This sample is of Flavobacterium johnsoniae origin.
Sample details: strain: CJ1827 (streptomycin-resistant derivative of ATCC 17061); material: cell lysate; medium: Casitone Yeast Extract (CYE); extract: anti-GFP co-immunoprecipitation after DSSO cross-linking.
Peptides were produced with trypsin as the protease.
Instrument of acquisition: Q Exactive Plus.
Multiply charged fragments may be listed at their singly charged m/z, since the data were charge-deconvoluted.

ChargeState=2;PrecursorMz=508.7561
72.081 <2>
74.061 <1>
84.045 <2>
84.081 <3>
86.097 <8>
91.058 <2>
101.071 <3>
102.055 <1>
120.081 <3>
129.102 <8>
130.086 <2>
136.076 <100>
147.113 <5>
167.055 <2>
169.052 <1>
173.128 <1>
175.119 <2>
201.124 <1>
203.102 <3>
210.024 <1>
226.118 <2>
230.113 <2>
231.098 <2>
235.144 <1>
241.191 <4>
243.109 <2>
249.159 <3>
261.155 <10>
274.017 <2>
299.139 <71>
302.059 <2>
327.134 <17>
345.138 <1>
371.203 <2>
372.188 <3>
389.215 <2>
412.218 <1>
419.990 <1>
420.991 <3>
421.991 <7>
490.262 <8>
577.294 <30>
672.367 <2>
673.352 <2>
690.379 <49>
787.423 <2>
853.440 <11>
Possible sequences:
#1 YYLSTQNK (almost certain, 99%)
Mods: none | Chemical formula: C46H69N11O15 | Monoisotopic mass: 1015.4975 Da | Precursor mass error: +0.2 ppm | Matched intensity: 88% | Bonds covered: 7 of 7 | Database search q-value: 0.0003 | Protein match: DUF4374 domain-containing protein (BKM63_20875, A0A1J7BMH2) | Protein positions: 82-89 | Taxon: Flavobacterium johnsoniae | Residues the ladder does not order: none
Annotation:
  74.061 imm T
  84.045 imm Q-17
  84.081 imm K-17
  86.097 imm L/I
  101.071 imm Q
  129.102 y1-18
  130.086 y1-17
  136.076 imm Y
  147.113 y1
  173.128 internal LS-28
  201.124 internal LS
  230.113 internal TQ
  243.109 internal QN
  261.155 y2
  299.139 a2
  327.134 b2
  371.203 y3-18
  372.188 y3-17
  389.215 y3
  412.218 a3
  490.262 y4
  577.294 y5
  672.367 y6-18
  673.352 y6-17
  690.379 y6
  853.440 y7